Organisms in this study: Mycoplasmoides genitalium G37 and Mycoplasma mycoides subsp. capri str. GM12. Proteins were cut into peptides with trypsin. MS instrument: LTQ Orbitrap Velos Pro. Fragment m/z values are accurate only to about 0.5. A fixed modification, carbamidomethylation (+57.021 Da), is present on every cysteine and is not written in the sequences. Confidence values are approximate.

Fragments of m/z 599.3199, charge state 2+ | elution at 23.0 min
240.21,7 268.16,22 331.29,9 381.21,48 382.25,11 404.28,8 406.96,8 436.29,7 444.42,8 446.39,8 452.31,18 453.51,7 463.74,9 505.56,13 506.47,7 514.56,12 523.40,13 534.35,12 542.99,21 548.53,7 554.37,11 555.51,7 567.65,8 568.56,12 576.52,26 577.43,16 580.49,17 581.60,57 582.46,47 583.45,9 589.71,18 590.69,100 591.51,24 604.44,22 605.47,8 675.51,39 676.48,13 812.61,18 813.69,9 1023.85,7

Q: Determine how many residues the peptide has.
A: A total of 12 residues.

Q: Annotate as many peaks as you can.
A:
- y8²⁺, 406.96
- y4, 446.39
- b5-H2O or y10-H2O²⁺, 505.56
- y10²⁺, 514.56
- b5, 523.40
- y11²⁺, 542.99
- b6-H2O, 576.52
- p-H2O²⁺, 590.69
- y6, 604.44
- y6 M+1, 605.47
- y7, 675.51
- y7 M+1, 676.48
- y8, 812.61
- y8 M+1, 813.69
- b11, 1023.85

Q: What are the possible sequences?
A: LGTNHAGTTAVR
Match confidence: 0.99